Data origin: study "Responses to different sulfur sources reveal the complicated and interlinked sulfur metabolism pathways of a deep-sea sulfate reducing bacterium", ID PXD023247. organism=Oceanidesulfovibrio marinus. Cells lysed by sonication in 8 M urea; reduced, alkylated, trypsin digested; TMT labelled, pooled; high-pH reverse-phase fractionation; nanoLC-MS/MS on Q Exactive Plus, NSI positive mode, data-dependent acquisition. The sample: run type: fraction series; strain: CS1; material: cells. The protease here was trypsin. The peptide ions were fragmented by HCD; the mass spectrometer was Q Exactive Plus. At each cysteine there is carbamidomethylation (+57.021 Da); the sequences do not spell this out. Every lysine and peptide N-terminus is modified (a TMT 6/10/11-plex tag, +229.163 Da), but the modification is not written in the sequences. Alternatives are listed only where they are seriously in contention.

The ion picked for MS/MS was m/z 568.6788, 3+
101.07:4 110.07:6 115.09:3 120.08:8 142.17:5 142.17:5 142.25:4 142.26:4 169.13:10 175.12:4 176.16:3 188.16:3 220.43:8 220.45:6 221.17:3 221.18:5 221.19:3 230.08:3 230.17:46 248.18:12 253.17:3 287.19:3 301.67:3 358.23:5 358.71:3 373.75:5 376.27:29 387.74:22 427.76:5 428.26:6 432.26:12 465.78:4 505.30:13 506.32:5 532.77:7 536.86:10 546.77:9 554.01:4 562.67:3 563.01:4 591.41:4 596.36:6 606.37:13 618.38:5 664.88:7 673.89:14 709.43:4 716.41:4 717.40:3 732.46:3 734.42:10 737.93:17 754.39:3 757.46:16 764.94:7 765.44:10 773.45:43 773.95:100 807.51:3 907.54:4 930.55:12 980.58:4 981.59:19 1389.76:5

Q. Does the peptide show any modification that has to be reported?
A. No modification to report.

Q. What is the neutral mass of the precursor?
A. By the relation M = (m/z − 1.00728) × 3, M is 1703.015 Da.

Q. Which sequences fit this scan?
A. GAFIRPVQTEK [very high, 99%]

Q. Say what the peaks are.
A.
101.07 Q immonium
120.08 F immonium
230.17 intact tag
253.17 y2(2+)
287.19 b1
358.23 b2
358.71 y4-H2O(2+)
376.27 y1
387.74 b5(2+)
427.76 b6-NH3(2+)
465.78 y6(2+)
505.30 b3
562.67 precursor-H2O(3+)
563.01 precursor-NH3(3+)
606.37 y3
618.38 b4
664.88 b10(2+)
709.43 y10(2+)
716.41 y4-H2O
717.40 y4-NH3
734.42 y4
757.46 b5-NH3
930.55 y6

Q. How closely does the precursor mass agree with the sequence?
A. We calculate m/z 568.6785, so the error is +0.6 ppm.

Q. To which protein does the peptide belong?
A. SPOR domain-containing protein (DQK91_03100, A0A6P1ZKP9), residues 128 to 138.